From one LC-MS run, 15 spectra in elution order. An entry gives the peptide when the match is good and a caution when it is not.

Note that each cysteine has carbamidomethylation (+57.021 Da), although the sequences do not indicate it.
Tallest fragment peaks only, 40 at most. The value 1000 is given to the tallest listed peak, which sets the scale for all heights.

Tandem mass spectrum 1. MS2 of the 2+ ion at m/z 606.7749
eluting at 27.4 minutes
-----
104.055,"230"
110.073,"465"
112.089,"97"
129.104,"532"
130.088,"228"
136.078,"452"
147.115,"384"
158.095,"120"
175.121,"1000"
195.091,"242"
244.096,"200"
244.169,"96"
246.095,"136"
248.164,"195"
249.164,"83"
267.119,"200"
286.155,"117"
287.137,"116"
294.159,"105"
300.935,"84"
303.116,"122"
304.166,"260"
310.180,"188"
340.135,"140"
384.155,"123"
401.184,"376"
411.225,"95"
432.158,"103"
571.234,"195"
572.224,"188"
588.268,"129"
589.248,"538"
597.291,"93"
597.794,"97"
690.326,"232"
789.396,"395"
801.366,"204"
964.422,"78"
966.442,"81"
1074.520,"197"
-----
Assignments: 104.06 is imm. M, 130.09 is y_1-NH3, 147.12 is y_1, 244.17 is y_2, 246.10 is b_2, 966.44 is y_8
Sequences that fit:
1) MNTNM[Oxidation]QMTPK selected as M+1 - less likely, 20%
2) MNTNMQM[Oxidation]TPK selected as M+1 - less likely, 10%
Same sequence; the site is what is uncertain.

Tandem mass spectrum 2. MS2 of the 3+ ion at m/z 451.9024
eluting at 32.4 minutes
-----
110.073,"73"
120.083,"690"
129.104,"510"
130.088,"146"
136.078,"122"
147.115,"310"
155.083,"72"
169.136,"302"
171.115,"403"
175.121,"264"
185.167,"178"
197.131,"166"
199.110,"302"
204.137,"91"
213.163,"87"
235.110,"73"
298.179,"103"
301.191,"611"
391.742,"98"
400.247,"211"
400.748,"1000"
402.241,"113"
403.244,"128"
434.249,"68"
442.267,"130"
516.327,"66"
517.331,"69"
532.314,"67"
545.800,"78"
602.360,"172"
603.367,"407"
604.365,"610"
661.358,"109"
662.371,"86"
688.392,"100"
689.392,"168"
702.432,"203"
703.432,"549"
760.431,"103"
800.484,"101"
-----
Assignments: 120.08 is imm. F, 129.10 is y_1-H2O, 130.09 is y_1-NH3, 147.12 is y_1, 235.11 is a_2, 532.31 is y_6, 545.80 is y_11(2+), 661.36 is y_7, 760.43 is y_8
Sequences that fit:
1) FDSDKVESAGGIK selected as M+1 - highly likely, 90%
Monoisotopic mass: 1351.6620 Da | Protein match: Siderophore ABC transporter substrate-binding protein (RAK27_16225, A0AAW9K2Z2) | Location: 96-108 | Order taken from the database: F1-D2, S3-K5, S8-I12

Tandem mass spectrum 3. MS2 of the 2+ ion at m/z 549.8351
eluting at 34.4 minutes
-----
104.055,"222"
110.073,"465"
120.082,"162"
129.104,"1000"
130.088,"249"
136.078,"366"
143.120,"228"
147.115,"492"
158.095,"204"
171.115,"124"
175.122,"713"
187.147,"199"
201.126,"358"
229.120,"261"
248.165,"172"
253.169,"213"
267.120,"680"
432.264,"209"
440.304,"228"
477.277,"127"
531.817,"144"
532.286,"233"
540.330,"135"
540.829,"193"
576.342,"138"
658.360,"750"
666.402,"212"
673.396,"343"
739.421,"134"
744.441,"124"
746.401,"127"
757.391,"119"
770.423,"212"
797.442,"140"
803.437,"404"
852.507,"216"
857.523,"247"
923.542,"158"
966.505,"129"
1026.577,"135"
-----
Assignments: 143.12 is a_2, 158.10 is y_1-NH3, 171.12 is b_2, 175.12 is y_1, 432.26 is y_4, 440.30 is b_4, 540.33 is p-H2O(2+), 540.83 is p-H2O(2+) M+1, 658.36 is y_6, 666.40 is b_6, 797.44 is y_7-NH3, 852.51 is b_8, 923.54 is b_9
Sequences that fit:
1) GLLRPEVSAR selected as M+1 - almost certain, 99%
Monoisotopic mass: 1096.6353 Da | Protein match: TetR/AcrR family transcriptional regulator (RAK27_12820, A0AAW9K5Q6) | Location: 146-155 | Order taken from the database: G1-L2, L3-R4, P5-E6, V7-S8

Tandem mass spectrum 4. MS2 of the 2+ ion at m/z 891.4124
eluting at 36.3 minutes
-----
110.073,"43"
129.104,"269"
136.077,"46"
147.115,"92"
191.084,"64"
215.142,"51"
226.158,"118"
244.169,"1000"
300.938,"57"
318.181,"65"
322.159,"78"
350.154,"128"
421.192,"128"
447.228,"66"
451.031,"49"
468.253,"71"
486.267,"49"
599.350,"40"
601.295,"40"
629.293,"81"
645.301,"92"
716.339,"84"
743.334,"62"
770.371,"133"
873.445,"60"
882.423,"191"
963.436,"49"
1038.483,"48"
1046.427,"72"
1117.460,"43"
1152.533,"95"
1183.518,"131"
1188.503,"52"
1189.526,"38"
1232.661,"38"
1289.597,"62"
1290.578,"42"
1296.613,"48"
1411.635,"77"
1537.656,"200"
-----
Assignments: 110.07 is imm. H, 129.10 is y_1-H2O, 136.08 is imm. Y, 147.12 is y_1, 226.16 is y_2-H2O, 244.17 is y_2, 322.16 is a_2, 350.15 is b_2, 421.19 is b_3, 601.30 is a_5, 629.29 is b_5, 645.30 is y_11(2+), 716.34 is y_13(2+), 743.33 is b_6, 1038.48 is y_9, 1152.53 is y_10, 1289.60 is y_11, 1537.66 is b_13
Sequences that fit:
1) YWAAHNSFNTTEDPK selected as M+1 - almost certain, 99%
Monoisotopic mass: 1779.7853 Da | Protein match: Leucine--tRNA ligase (leuS, A0AAW9K734) | Location: 15-29 | Order taken from the database: Y1-W2, S7-D13

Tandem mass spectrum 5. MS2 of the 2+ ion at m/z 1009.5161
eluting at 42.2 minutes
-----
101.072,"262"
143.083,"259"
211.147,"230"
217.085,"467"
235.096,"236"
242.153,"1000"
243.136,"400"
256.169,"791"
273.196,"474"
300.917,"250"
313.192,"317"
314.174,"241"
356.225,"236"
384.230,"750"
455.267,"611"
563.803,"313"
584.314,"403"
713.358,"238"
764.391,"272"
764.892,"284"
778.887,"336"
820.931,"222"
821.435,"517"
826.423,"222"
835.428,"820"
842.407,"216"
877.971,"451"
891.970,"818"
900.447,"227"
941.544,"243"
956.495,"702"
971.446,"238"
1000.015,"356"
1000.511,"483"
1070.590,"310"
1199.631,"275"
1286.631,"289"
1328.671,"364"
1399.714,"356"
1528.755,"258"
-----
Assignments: 101.07 is imm. Q, 143.08 is b_2, 217.09 is y_2-H2O, 235.10 is y_2, 242.15 is internal LQ, 243.14 is internal EL, 256.17 is b_3, 313.19 is internal ALQ, 314.17 is internal AEL, 356.23 is internal ELI, 384.23 is b_4, 455.27 is b_5, 584.31 is b_6, 713.36 is b_7, 778.89 is b_14(2+), 826.42 is b_15-H2O(2+), 835.43 is b_15(2+), 842.41 is b_8, 891.97 is b_16(2+), 956.50 is b_17(2+), 971.45 is b_9, 1000.02 is p-H2O(2+), 1000.51 is p-NH3(2+)
Sequences that fit:
1) AALQAEEEEKKEAELIES selected as M+1 - almost certain, 99%
Monoisotopic mass: 2015.9899 Da | Protein match: ABC transporter ATP-binding protein (RAK27_09340, A0AAW9K6I4) | Location: 510-527 | Order taken from the database: K10-E14

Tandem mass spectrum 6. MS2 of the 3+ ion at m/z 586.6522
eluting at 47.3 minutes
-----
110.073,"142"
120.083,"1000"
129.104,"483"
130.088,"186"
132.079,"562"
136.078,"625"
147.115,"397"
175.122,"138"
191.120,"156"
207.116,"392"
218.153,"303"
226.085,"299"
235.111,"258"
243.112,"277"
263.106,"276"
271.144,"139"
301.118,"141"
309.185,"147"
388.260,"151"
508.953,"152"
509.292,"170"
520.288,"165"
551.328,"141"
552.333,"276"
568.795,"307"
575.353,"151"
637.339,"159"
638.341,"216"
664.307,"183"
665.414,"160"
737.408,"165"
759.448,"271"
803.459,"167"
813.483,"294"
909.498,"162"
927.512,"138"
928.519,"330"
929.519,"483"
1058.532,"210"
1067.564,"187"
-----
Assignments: 110.07 is imm. H, 130.09 is y_1-NH3, 147.12 is y_1, 803.46 is y_7
Sequences that fit:
1) MTHLDLDKEVLESVK selected as M+1 - about even, 60%

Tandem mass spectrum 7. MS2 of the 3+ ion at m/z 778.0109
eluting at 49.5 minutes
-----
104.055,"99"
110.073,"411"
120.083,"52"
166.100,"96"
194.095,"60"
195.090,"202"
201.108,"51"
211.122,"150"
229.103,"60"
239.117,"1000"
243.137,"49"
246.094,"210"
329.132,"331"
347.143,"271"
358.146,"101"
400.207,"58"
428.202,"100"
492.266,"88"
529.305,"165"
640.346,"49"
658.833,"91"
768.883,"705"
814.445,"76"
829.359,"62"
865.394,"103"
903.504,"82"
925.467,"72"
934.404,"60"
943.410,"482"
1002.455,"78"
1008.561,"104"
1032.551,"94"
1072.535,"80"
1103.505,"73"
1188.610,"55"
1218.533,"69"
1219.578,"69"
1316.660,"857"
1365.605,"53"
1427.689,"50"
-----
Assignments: 104.06 is imm. M, 110.07 is imm. H, 120.08 is imm. F, 246.09 is b_2, 329.13 is b_3-H2O, 347.14 is b_3, 358.15 is internal PME, 428.20 is b_4-H2O, 492.27 is y_4, 829.36 is y_14(2+), 865.39 is y_8, 934.40 is y_16-H2O(2+), 943.41 is y_16(2+), 1002.46 is y_9, 1103.51 is y_10, 1218.53 is y_11, 1365.61 is y_12
Sequences that fit:
1) MNTVPMEYFDTHSNGDVMSR selected as M+1 - almost certain, 99%
Monoisotopic mass: 2329.9766 Da | Protein match: ABC transporter ATP-binding protein (RAK27_01380, A0AAW9JUH4) | Location: 151-170 | Order taken from the database: M1-N2, P5-M6, E7-Y8, S13-D16, V17-R20

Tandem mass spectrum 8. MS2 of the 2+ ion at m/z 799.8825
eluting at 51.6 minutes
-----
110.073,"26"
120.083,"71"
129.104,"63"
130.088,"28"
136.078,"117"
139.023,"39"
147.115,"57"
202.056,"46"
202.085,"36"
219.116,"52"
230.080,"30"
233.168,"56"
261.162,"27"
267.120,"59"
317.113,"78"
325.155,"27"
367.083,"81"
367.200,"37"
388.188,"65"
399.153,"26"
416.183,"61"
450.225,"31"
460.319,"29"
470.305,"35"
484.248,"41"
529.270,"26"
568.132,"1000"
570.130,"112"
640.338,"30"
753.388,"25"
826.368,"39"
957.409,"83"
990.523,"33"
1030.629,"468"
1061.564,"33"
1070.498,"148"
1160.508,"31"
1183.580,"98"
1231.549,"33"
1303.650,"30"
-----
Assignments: 120.08 is imm. F, 129.10 is y_1-H2O, 130.09 is y_1-NH3, 147.12 is y_1, 202.09 is b_2, 317.11 is b_3, 388.19 is a_4, 399.15 is b_4-NH3, 416.18 is b_4, 450.23 is y_4, 529.27 is b_5, 826.37 is y_7, 957.41 is y_8, 1070.50 is y_9, 1183.58 is y_10
Sequences that fit:
1) SNN[Deamidated]VIIMNFDSESK - more likely than not, 80%
2) SN[Deamidated]NVIIMNFDSESK - less likely, 15%
Same sequence; the site is what is uncertain.
Protein match: DUF1269 domain-containing protein (RAK27_15400, A0AAW9K2E5) | Location: 2-15

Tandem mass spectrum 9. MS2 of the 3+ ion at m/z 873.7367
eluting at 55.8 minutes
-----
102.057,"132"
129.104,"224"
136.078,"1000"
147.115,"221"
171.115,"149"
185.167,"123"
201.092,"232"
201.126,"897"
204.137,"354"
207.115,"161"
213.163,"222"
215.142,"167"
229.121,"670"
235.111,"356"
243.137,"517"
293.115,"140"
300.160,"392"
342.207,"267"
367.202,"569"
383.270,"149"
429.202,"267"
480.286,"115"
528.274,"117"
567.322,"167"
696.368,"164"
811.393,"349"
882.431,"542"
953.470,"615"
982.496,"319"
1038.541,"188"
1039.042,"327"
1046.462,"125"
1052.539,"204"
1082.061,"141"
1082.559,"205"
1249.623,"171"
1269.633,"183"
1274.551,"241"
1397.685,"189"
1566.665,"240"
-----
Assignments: 102.06 is imm. E, 129.10 is y_1-H2O, 136.08 is imm. Y, 147.12 is y_1, 171.12 is internal VA, 201.09 is internal AE, 201.13 is a_2, 204.14 is y_2, 229.12 is b_2, 293.12 is internal YE, 300.16 is b_3, 367.20 is y_3, 429.20 is b_4, 480.29 is y_4, 528.27 is b_5, 567.32 is y_5, 696.37 is y_6, 811.39 is y_7, 882.43 is y_8, 953.47 is y_9, 1052.54 is y_10, 1274.55 is b_11, 1566.67 is b_13
Sequences that fit:
1) DLAEVAMEHDYYEVAADESIYGK selected as M+1 - almost certain, 99%
Monoisotopic mass: 2617.1530 Da | Protein match: DNA polymerase I (polA, A0AAW9K2K1) | Location: 417-439 | Order taken from the database: D1-L2, A6-Y11, Y12-E13

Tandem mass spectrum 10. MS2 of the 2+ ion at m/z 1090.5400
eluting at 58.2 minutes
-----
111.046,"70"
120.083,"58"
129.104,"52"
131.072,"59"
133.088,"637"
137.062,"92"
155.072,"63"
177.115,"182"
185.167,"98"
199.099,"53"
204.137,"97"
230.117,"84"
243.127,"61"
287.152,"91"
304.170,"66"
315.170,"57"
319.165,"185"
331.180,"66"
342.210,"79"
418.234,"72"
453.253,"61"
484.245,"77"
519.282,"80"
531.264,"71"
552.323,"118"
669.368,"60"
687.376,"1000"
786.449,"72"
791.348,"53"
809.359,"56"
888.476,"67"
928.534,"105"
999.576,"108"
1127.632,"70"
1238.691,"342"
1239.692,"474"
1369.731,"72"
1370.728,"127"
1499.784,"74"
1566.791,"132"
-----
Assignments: 120.08 is imm. F, 129.10 is y_1-H2O, 204.14 is y_2, 315.17 is b_4, 319.17 is y_3, 418.23 is y_4, 484.25 is internal PATVD, 519.28 is y_5, 531.26 is b_6-H2O, 669.37 is y_7-H2O, 687.38 is y_7, 786.45 is y_8, 791.35 is b_8-H2O, 809.36 is b_8
Sequences that fit:
1) GGVTSFMEMPLN[Deamidated]QVPATVDGK selected as M+1 - more likely than not, 65%
2) GGVTSFMEMPLNQ[Deamidated]VPATVDGK selected as M+1 - less likely, 20%
Protein match: Allantoinase (allB, A0AAW9JXF0) | Location: 86-106

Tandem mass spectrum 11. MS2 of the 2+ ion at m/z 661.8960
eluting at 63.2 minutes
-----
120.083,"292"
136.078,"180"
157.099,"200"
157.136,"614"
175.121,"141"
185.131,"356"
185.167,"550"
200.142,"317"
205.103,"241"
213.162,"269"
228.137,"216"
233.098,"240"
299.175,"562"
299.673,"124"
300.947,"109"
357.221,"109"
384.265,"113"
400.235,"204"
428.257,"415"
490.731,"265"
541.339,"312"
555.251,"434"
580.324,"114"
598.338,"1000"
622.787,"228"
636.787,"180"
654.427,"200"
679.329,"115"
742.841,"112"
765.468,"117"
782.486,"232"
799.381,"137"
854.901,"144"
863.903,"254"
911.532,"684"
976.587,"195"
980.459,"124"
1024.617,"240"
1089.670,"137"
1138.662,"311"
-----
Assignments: 157.14 is a_2, 185.13 is b_2, 299.18 is b_3, 357.22 is y_3, 428.26 is y_4, 541.34 is y_5, 654.43 is y_6, 765.47 is y_7-NH3, 782.49 is y_7, 911.53 is y_8, 1024.62 is y_9, 1138.66 is y_10
Sequences that fit:
1) ALNIEQIIAD[Dehydrated]LK - highly likely, 85%
Monoisotopic mass: 1321.7606 Da | Protein match: Large ribosomal subunit protein bL12 (rplL, A0AAW9K7U4) | Location: 2-13 | Order taken from the database: A1-L2, D10-K12

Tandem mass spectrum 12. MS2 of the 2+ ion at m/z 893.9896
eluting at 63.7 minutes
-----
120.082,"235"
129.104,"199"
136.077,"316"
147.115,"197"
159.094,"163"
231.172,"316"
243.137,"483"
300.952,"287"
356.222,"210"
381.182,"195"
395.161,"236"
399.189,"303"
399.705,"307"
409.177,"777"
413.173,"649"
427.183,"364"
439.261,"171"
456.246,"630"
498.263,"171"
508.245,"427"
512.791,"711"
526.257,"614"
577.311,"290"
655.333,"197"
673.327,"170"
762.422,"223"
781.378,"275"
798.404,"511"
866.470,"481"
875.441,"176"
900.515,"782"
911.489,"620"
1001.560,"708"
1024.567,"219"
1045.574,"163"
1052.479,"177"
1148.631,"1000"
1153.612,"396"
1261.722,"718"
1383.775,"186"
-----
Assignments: 120.08 is imm. F, 129.10 is y_1-H2O, 147.12 is y_1, 399.19 is a_4, 409.18 is b_4-H2O, 413.17 is internal DD[Dehydrated]TV, 427.18 is b_4, 498.26 is a_5, 508.25 is b_5-H2O, 526.26 is b_5, 655.33 is internal PLSLED, 900.52 is y_8, 1001.56 is y_9, 1148.63 is y_10, 1261.72 is y_11
Sequences that fit:
1) IDD[Dehydrated]TVLFTPLSLEDVK - less likely, 15%
2) ID[Dehydrated]DTVLFTPLSLEDVK - less likely, 15%
3) IDDT[Dehydrated]VLFTPLSLEDVK - less likely, 10%
Same sequence; the site is what is uncertain.

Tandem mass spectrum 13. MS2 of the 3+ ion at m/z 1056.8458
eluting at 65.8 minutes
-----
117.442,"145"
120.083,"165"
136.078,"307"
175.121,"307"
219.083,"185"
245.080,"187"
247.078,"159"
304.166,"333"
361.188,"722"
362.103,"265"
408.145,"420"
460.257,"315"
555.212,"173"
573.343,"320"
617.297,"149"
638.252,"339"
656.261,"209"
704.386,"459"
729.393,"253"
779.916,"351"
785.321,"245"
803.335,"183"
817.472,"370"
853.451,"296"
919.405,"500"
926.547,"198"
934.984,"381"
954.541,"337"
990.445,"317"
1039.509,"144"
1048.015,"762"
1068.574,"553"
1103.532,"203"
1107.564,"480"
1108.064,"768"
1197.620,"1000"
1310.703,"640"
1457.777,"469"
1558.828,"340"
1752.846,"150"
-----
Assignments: 136.08 is imm. Y, 175.12 is y_1, 219.08 is a_2, 247.08 is b_2, 304.17 is y_2, 362.10 is b_3, 617.30 is y_5, 919.41 is y_8, 990.45 is y_9, 1103.53 is y_10, 1107.56 is y_21(2+), 1108.06 is y_21(2+) M+1
Sequences that fit:
1) DMDYDSLLPALEAGKVDMVIAGMNPTDER selected as M+2 - highly likely, 90%
Monoisotopic mass: 3165.4668 Da | Protein match: ABC transporter substrate-binding protein/permease (RAK27_05970, A0AAW9K7D5) | Location: 88-116 | Order taken from the database: D1-M2, Y4-L8, P9-V19, G22-N24, P25-D27

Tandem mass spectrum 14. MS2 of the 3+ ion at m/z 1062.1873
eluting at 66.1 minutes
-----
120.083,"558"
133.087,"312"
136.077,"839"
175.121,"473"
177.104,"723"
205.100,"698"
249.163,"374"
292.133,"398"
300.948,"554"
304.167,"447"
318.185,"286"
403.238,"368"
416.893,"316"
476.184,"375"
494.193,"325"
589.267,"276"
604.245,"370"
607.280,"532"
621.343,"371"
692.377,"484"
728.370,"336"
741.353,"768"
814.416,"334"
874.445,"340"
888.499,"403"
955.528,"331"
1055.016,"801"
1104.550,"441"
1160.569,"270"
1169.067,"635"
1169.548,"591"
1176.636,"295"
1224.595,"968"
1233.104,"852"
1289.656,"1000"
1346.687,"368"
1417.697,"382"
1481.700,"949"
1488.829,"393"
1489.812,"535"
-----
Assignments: 120.08 is imm. F, 136.08 is imm. Y, 175.12 is y_1, 177.10 is a_2, 205.10 is b_2, 304.17 is b_3, 318.19 is internal AFV, 403.24 is b_4, 621.34 is y_5, 692.38 is y_6, 728.37 is b_7-NH3, 741.35 is y_13(2+), 874.45 is b_8, 1417.70 is y_13-CH4SO, 1481.70 is y_13
Sequences that fit:
1) GFVVDNIEIIDPNNYPAMDEM[Oxidation]VAAFVER - about even, 55%
2) GFVVDNIEIIDPNNYPAM[Oxidation]DEMVAAFVER - less likely, 30%
3) GFSSDIIQEVLQNIDTQKDDEDEYAALK - less likely, 5%
Protein match: Phosphate acetyltransferase (pta, A0AAW9JQK3) | Location: 60-87

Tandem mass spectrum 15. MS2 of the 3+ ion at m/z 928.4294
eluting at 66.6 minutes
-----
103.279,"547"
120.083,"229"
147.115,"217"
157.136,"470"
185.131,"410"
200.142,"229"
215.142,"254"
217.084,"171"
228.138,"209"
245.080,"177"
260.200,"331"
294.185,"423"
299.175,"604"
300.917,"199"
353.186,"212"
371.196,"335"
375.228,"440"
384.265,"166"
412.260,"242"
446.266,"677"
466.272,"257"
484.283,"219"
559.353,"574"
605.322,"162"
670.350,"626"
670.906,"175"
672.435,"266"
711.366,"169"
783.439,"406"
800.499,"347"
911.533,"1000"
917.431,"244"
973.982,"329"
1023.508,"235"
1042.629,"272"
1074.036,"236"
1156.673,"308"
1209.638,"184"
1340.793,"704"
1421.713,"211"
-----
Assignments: 120.08 is imm. F, 147.12 is y_1, 217.08 is a_2, 245.08 is b_2, 294.19 is y_2, 917.43 is y_16(2+), 973.98 is y_17(2+), 1023.51 is y_18(2+), 1074.04 is y_19(2+)
Sequences that fit:
1) N[Deamidated]EDNYTVLTDIQGLEDHLGDMDFK - more likely than not, 80%

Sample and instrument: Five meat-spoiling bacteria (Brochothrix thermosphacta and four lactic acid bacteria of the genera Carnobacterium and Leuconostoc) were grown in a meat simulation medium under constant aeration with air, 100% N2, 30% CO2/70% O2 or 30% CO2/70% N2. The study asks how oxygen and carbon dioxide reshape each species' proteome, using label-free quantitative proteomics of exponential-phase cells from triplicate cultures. The sample: material: bacterial cells; medium: meat simulation medium; time: exponential growth phase. Digestion of the proteins employed trypsin. Data were collected with HCD fragmentation on Q Exactive HF-X.